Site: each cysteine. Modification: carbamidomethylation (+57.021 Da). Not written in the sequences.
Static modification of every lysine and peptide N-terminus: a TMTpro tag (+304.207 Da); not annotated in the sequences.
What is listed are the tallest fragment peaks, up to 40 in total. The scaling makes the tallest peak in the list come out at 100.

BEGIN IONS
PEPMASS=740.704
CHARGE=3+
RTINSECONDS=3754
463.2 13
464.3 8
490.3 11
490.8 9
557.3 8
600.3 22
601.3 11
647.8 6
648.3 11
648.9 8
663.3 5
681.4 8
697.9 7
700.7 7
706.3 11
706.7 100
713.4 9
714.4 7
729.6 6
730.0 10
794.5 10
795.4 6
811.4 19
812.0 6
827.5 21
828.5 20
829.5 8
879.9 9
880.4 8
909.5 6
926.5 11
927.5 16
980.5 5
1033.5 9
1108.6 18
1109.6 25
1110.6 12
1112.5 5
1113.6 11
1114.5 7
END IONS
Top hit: SN(+0.98)SSLNAEWVNIHNSSR (0.85)
Elemental formula: C87[13C]7H147N27[15N]2O33
Theoretical neutral mass: 2219.0892 Da
Bonds covered: 8 of 16
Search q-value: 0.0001
Residues the ladder does not order: S1-S4, N6-E8, N14-R17
Fragment assignments:
463.2: y4
490.3: b2-NH3 or b7^2
600.3: y5
601.3: y5+i
663.3: b4-H2O
681.4: b4
713.4: y6
794.5: b5
795.4: b5+i
811.4: b12^2
827.5: y7
879.9: b13^2
909.5: y8-NH3
926.5: y8
927.5: b14-H2O^2
1108.6: b8
1112.5: y9

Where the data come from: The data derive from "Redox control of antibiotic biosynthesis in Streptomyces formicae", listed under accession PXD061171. Derived from Streptomyces formicae. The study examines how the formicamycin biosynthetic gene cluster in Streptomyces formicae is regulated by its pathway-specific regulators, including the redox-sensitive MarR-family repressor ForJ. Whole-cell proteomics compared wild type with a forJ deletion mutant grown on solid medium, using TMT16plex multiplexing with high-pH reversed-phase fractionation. The sample: material: whole-cell biomass; medium: SFM agar; time: 5 days growth. Digestion enzyme: trypsin. Note that the data were acquired on Orbitrap Eclipse with CID fragmentation. Expect fragment mass errors of up to 0.5 m/z.